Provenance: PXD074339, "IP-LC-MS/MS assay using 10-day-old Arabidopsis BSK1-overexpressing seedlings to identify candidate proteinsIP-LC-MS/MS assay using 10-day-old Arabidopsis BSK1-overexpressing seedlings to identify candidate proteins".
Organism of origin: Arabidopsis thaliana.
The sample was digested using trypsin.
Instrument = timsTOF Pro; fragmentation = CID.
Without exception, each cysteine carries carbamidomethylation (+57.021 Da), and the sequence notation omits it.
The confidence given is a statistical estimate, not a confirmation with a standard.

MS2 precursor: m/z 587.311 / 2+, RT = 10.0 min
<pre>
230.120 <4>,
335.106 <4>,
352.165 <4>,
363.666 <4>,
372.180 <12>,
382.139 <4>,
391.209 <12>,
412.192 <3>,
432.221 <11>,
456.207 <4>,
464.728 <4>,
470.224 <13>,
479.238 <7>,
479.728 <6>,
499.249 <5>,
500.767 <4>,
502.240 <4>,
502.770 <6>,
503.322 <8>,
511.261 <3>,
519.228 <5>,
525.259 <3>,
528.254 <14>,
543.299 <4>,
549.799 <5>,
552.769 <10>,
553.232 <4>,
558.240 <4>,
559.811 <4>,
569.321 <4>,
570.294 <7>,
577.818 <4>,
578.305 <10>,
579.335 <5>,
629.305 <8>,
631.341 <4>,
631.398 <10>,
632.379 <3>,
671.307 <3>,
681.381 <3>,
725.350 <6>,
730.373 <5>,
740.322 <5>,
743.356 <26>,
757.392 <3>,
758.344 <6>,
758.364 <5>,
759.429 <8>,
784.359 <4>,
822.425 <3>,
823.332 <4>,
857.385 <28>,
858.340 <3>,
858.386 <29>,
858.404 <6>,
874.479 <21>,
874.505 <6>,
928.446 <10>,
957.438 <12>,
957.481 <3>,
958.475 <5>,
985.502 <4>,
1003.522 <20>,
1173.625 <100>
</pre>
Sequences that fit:
1. GLEDQQKEVK: 0.98
Chemical formula: C49H84N14O19; Monoisotopic mass: 1172.6037 Da; Bonds covered: 5 of 9; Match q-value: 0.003; Measured neutral mass: 1172.607 Da; Order not fixed by the main ion series: G1-L2, K7-E8, V9-K10
Peak assignments:
m/z 1173.625: precursor
m/z 874.479: y7
m/z 1003.522: y8
m/z 928.446: b8
m/z 578.305: precursor-H2O++
m/z 759.429: y6
m/z 503.322: y4
m/z 549.799: y9-H2O++
m/z 456.207: b8-NH3++
m/z 464.728: b8++
m/z 985.502: y8-H2O
m/z 671.307: b6